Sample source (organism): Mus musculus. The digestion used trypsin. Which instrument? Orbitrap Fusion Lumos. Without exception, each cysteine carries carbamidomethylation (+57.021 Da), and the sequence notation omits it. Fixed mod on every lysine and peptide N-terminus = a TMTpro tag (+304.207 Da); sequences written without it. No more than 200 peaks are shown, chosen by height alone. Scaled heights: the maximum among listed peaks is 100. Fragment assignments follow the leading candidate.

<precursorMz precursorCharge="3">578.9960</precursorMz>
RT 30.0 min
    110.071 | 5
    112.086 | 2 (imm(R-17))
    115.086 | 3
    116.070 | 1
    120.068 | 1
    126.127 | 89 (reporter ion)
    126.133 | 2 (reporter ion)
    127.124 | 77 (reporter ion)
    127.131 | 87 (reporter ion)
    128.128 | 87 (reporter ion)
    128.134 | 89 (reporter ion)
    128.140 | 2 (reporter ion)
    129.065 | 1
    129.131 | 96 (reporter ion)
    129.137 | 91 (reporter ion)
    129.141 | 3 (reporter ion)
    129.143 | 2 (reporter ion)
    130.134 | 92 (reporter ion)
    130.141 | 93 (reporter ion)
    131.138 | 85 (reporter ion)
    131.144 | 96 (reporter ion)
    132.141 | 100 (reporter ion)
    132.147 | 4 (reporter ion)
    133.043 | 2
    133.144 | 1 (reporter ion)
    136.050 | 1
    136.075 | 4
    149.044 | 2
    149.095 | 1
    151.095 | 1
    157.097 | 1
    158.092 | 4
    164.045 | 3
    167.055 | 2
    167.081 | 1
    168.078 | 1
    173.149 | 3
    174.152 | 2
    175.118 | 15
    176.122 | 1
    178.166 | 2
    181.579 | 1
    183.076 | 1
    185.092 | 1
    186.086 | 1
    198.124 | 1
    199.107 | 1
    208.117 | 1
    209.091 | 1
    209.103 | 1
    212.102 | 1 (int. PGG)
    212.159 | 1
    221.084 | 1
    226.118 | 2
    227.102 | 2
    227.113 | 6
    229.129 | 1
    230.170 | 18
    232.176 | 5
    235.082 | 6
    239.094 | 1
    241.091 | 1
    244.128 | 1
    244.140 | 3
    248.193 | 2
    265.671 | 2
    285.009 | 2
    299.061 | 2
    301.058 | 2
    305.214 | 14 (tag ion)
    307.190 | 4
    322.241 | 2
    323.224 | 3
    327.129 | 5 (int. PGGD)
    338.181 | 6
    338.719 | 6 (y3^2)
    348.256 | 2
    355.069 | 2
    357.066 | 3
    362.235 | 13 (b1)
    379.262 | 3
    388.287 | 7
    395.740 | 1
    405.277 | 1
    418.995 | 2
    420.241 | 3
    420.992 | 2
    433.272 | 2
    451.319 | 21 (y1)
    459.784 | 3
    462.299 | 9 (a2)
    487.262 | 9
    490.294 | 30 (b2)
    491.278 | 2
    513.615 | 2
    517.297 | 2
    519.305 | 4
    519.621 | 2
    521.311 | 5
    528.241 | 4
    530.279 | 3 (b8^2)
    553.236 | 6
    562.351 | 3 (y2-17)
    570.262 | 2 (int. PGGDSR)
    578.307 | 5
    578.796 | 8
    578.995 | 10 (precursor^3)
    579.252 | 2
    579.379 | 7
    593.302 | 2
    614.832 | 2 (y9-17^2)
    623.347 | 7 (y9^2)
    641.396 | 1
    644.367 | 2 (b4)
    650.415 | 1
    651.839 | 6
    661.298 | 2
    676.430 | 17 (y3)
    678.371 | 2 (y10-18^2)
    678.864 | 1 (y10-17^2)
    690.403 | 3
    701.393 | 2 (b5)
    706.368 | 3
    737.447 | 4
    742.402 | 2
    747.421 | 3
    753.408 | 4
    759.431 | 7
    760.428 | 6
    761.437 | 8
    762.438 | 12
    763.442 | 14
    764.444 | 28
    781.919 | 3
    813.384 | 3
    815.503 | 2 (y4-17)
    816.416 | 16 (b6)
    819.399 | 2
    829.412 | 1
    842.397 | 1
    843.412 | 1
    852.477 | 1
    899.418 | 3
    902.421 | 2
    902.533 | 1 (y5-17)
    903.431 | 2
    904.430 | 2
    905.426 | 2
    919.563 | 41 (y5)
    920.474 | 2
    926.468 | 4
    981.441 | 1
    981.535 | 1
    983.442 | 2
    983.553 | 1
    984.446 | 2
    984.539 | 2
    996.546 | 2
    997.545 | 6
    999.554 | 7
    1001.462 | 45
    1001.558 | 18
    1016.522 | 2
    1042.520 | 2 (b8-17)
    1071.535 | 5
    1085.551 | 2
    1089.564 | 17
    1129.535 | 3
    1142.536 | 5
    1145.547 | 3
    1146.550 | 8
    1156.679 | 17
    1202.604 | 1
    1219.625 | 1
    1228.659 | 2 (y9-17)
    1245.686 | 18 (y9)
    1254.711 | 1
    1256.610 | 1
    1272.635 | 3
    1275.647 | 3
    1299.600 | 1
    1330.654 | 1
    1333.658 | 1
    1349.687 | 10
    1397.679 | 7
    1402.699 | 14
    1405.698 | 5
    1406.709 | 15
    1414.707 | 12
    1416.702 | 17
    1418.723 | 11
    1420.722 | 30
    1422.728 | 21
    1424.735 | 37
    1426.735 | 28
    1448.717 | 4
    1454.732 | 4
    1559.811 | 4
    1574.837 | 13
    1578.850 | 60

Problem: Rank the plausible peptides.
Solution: GQPGGDSRPQK (almost certain)

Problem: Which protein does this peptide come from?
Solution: DNA-binding protein SMUBP-2 (Ighmbp2, P40694), residues 848 to 858.